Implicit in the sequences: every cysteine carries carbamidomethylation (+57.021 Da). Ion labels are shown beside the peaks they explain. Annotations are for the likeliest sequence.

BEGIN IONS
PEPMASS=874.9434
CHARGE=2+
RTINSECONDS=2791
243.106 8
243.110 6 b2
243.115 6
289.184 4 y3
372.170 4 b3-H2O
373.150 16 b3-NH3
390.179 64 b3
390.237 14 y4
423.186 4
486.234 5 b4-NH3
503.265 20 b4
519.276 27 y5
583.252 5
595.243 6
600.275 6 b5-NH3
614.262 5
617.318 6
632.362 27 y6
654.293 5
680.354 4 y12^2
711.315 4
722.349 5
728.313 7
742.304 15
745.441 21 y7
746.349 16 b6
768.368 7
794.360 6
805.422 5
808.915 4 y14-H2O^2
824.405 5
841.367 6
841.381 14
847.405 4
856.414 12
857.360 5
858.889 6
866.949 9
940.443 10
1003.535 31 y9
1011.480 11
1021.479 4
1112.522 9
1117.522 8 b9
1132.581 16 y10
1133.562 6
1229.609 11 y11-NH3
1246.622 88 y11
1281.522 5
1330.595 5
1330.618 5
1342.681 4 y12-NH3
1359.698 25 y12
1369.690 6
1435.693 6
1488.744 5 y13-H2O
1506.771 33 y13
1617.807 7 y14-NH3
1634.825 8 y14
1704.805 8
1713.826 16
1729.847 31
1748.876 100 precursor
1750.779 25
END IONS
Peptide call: NQFINEEELLETAAK (prob. 0.99)
Mods: none
Elemental formula: C76H121N19O28
Calculated mass: 1747.8628 Da
Error: +5.4 ppm
Matched intensity: 66%
Source protein: Glucose-1-phosphate thymidylyltransferase (rfbA, A0A3M7TDN3)
Observed mass: 1747.872 Da

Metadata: Taxon: Chryseobacterium nematophagum. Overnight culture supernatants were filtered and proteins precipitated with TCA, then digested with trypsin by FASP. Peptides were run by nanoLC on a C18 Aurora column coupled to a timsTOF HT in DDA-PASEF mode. Sample conditions: material: culture supernatant (secreted proteins); time: overnight culture; extract: TCA precipitation. Protease: trypsin. Spectra were acquired on timsTOF HT.